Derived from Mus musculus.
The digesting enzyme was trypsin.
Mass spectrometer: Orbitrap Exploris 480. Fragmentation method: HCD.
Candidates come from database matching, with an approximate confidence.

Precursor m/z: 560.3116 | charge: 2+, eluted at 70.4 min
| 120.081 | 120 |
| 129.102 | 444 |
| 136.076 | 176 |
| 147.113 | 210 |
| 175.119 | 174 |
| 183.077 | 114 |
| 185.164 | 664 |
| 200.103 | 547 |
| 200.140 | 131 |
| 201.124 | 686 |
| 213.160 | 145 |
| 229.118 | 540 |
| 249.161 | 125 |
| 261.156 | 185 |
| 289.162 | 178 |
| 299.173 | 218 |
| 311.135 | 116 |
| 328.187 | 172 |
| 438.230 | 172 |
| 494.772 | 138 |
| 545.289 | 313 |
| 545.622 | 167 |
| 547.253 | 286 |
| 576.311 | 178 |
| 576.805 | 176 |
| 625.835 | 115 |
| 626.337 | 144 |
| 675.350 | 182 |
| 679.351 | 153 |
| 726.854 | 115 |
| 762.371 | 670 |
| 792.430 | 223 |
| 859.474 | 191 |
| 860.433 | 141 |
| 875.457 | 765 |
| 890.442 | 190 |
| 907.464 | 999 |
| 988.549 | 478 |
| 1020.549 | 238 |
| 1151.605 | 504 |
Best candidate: VLDIFRDNK
Reliability: 0.99
Modifications: none
Error: +0.2 ppm
Bonds covered: 6 of 8
Protein: Deoxynucleoside triphosphate triphosphohydrolase SAMHD1 (Samhd1, Q60710)
Location: 96-104
Protein's organism: Mus musculus
Observed mass: 1118.609 Da
Order not fixed by the main ion series: F5-D7
Peak annotations:
| 120.081 | 120 | [immonium F]
| 129.102 | 444 | [y1-H2O]
| 136.076 | 176 | [?]
| 147.113 | 210 | [y1]
| 175.119 | 174 | [?]
| 183.077 | 114 | [?]
| 185.164 | 664 | [a2]
| 200.103 | 547 | [?]
| 200.140 | 131 | [?]
| 201.124 | 686 | [?]
| 213.160 | 145 | [b2]
| 229.118 | 540 | [?]
| 249.161 | 125 | [?]
| 261.156 | 185 | [y2]
| 289.162 | 178 | [?]
| 299.173 | 218 | [?]
| 311.135 | 116 | [?]
| 328.187 | 172 | [b3]
| 438.230 | 172 | [?]
| 494.772 | 138 | [?]
| 545.289 | 313 | [?]
| 545.622 | 167 | [?]
| 547.253 | 286 | [?]
| 576.311 | 178 | [?]
| 576.805 | 176 | [?]
| 625.835 | 115 | [?]
| 626.337 | 144 | [?]
| 675.350 | 182 | [?]
| 679.351 | 153 | [y5]
| 726.854 | 115 | [?]
| 762.371 | 670 | [?]
| 792.430 | 223 | [y6]
| 859.474 | 191 | [b7]
| 860.433 | 141 | [?]
| 875.457 | 765 | [?]
| 890.442 | 190 | [y7-NH3]
| 907.464 | 999 | [y7]
| 988.549 | 478 | [?]
| 1020.549 | 238 | [y8]
| 1151.605 | 504 | [?]
Likely interfering peptide: VEAQVYILSKEEGGR (3+, m/z 559.97): y1 175.119, b2 229.118, y3 289.162, y7 762.371, y8 875.457, y9 988.549, y10 1151.605